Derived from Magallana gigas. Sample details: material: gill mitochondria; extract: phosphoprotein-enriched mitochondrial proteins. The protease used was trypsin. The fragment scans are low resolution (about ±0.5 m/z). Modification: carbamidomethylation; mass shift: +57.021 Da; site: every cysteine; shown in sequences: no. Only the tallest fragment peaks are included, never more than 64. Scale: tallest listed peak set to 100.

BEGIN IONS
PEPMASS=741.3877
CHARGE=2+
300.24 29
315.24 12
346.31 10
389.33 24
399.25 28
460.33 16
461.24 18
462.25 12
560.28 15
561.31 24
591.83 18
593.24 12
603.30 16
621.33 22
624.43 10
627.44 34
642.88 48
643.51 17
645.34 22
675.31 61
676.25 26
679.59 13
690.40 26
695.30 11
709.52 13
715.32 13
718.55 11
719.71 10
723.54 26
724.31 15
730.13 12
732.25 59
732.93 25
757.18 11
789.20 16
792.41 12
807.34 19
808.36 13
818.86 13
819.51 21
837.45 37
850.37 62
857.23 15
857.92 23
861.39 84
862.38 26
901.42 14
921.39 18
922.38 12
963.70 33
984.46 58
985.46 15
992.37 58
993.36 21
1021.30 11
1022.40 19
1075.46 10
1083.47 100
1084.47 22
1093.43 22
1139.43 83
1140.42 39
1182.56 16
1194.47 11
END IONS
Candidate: DLAVVM[+15.9949]FETATLR
Conf.: 99%
Chemical formula: C65H108N16O21S; Precursor mass error: +0.9 ppm; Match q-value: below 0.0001; Order taken from the database: D1-L2, T11-R13
Fragment ions:
| m/z | ion |
|---|---|
| 300.24 | b3+ |
| 389.33 | y3+ |
| 399.25 | b4+ |
| 460.33 | y4+ |
| 561.31 | y5+ |
| 591.83 | y10++ |
| 627.44 | y11++ |
| 645.34 | b6+ |
| 690.40 | y6+ |
| 732.25 | precursor-H2O++ |
| 792.41 | b7+ |
| 837.45 | y7+ |
| 921.39 | b8+ |
| 922.38 | b8+ M+1 |
| 984.46 | y8+ |
| 985.46 | y8+ M+1 |
| 1022.40 | b9+ |
| 1075.46 | b10-H2O+ |
| 1083.47 | y9+ |
| 1084.47 | y9+ M+1 |
| 1182.56 | y10+ |